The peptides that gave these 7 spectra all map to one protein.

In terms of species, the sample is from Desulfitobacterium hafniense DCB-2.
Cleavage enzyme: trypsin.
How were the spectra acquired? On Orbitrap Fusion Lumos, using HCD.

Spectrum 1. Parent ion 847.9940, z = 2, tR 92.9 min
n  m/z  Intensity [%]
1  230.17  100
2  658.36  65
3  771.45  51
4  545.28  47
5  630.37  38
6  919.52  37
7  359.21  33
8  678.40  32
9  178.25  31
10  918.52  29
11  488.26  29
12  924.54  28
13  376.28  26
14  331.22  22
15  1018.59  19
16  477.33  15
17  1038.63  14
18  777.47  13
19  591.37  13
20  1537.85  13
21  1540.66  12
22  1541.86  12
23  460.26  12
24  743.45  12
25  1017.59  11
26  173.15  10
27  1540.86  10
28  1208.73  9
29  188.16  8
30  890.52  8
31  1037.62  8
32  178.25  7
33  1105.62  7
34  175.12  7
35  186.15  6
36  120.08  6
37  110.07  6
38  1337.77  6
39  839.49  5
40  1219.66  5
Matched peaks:
376.28,y1
477.33,y2
591.37,y3
678.40,y4
777.47,y5
924.54,y6
1037.62,y7
359.21,b1
488.26,b2
545.28,b3
658.36,b4
771.45,b5
918.52,b6
1017.59,b7
331.22,a1
460.26,a2
630.37,a4
743.45,a5
890.52,a6
839.49,precursor-NH3(2+)
120.08,imm F
230.17,tag ion
Peptide candidates:
- (tmt)-EEGLIFVSNTK(tmt) (confidence 99%)

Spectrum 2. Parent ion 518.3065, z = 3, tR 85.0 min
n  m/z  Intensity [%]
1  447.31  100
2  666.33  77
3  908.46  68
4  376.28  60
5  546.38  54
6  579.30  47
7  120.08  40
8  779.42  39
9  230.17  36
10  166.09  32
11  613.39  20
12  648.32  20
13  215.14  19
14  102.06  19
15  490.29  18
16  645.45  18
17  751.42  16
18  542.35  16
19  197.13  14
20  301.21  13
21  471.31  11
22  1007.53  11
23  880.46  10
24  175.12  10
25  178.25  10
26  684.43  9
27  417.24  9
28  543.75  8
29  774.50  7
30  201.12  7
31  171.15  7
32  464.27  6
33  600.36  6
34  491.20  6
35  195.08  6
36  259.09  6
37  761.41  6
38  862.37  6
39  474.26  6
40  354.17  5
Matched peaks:
376.28,y1
447.31,y2
546.38,y3
645.45,y4
774.50,y5
301.21,b1
464.27,b2
579.30,b3
666.33,b4
779.42,b5
908.46,b6
1007.53,b7
648.32,b4-H2O
761.41,b5-H2O
751.42,a5
880.46,a6
201.12,int SI
102.06,imm E
230.17,tag ion
Peptide candidates:
- (tmt)-AYDSIEVVAK(tmt) (confidence 99%)

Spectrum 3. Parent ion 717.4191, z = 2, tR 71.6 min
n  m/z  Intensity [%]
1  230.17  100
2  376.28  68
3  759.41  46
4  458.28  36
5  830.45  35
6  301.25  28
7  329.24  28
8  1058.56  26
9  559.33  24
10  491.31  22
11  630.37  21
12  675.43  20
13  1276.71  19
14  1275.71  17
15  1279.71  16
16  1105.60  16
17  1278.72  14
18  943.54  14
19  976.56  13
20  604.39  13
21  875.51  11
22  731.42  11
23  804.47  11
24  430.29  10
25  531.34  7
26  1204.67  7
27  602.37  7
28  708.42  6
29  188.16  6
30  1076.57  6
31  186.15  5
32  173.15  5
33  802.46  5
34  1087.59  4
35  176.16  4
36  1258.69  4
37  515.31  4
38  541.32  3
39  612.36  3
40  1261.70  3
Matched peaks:
376.28,y1
491.31,y2
604.39,y3
675.43,y4
804.47,y5
875.51,y6
976.56,y7
1105.60,y8
329.24,b1
458.28,b2
559.33,b3
630.37,b4
759.41,b5
830.45,b6
943.54,b7
1058.56,b8
1087.59,y8-H2O
541.32,b3-H2O
612.36,b4-H2O
301.25,a1
430.29,a2
531.34,a3
602.37,a4
731.42,a5
802.46,a6
708.42,precursor-H2O(2+)
230.17,tag ion
Peptide candidates:
- (tmt)-VETAEAIN(deam)K(tmt) (confidence 99%)

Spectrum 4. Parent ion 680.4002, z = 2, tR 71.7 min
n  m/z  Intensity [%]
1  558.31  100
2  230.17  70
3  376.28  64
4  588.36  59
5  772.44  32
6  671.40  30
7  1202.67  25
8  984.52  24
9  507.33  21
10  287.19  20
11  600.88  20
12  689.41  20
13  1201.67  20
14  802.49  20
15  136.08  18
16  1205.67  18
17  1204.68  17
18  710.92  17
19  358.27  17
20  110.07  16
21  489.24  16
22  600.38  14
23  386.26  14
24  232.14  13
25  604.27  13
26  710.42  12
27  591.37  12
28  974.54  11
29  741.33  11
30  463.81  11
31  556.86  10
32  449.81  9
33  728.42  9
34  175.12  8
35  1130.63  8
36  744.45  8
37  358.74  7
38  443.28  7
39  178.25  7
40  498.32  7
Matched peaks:
376.28,y1
588.36,y3
689.41,y4
802.49,y5
974.54,y7
287.19,b1
386.26,b2
443.28,b3
558.31,b4
671.40,b5
772.44,b6
984.52,b8
358.27,a2
744.45,a6
230.17,tag ion
Peptide candidates:
- (tmt)-GVGDITPDK(tmt) (confidence 99%)

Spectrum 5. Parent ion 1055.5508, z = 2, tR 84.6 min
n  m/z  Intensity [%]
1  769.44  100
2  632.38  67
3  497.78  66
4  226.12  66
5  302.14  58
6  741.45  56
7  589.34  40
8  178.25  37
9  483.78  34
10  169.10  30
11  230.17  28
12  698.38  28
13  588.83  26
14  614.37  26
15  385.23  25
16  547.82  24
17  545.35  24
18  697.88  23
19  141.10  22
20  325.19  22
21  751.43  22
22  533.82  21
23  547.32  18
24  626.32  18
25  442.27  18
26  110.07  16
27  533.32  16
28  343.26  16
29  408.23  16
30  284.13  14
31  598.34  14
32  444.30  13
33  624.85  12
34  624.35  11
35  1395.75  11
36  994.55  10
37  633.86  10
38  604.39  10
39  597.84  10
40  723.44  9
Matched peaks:
302.14,y3
343.26,b1
444.30,b2
545.35,b3
632.38,b4
769.44,b5
994.55,b7
597.84,b9(2+)
697.88,b11(2+)
284.13,y3-H2O
614.37,b4-H2O
751.43,b5-H2O
588.83,b9-H2O(2+)
624.35,b10-H2O(2+)
604.39,a4
741.45,a5
141.10,int PA-CO
169.10,int PA
226.12,int PQ
325.19,int PQV
626.32,int PQVTAE
110.07,imm H
230.17,tag ion
598.34,b9(2+) iso1
624.85,b10-H2O(2+) iso1
698.38,b11(2+) iso1
Peptide candidates:
- (tmt)-LTTSHPQVTAELVSDPAD (confidence 99%)

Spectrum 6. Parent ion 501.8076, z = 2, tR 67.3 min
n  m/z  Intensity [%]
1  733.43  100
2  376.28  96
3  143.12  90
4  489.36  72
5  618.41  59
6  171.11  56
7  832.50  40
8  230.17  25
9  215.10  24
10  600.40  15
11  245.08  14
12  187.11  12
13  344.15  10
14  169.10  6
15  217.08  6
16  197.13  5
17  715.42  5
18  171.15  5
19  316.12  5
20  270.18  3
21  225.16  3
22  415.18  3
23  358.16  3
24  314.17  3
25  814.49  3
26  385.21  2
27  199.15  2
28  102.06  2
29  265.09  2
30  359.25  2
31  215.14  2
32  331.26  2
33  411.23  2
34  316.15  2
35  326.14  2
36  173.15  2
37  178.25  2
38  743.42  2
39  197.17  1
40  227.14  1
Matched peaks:
376.28,y1
489.36,y2
618.41,y3
733.43,y4
832.50,y5
171.11,b2
270.18,b3
385.21,b4
359.25,y1-NH3
600.40,y3-H2O
715.42,y4-H2O
814.49,y5-H2O
143.12,a2
171.15,int VV-CO
187.11,int VD-CO
199.15,int VV
215.10,int VD
217.08,int DE-CO
245.08,int DE
314.17,int VVD
326.14,int VDE-H2O
344.15,int VDE
358.16,int DEL
102.06,imm E
230.17,tag ion
Peptide candidates:
- AVVDELK(tmt) (confidence 98%)

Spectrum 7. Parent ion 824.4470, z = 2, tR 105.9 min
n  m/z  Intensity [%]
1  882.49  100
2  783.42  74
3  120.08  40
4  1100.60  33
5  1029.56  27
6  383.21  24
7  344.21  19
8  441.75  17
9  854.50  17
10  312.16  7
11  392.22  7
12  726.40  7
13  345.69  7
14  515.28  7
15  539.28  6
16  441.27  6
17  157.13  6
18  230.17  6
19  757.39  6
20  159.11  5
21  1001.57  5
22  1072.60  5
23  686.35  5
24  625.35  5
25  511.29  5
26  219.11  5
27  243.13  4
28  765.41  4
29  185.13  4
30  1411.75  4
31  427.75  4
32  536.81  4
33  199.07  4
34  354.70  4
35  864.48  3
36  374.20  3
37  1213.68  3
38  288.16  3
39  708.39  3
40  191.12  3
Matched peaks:
344.21,b1
441.27,b2
625.35,b4
726.40,b5
783.42,b6
882.49,b7
1029.56,b8
1100.60,b9
1213.68,b10
288.16,y3-H2O
708.39,b5-H2O
765.41,b6-H2O
864.48,b7-H2O
1411.75,b12-H2O
854.50,a7
1001.57,a8
1072.60,a9
157.13,int AL-CO
185.13,int AL
191.12,int FA-CO
219.11,int FA
243.13,int LE
539.28,int PPSTGV
120.08,imm F
230.17,tag ion
Peptide candidates:
- (tmt)-NPPSTGVFALESVT (confidence 99%)

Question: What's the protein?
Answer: Putative cell wall binding repeat 2-containing protein (Dhaf_4483, B8FWI6).

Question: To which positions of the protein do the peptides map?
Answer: AVVDELK (118-124), VETAEAINK (139-147), NPPSTGVFALESVT (303-316), GVGDITPDK (450-458), EEGLIFVSNTK (546-556), LTTSHPQVTAELVSDPAD (564-581), AYDSIEVVAK (961-970).

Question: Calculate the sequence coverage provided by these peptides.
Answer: 7% of the protein: 78 of 1135 residues.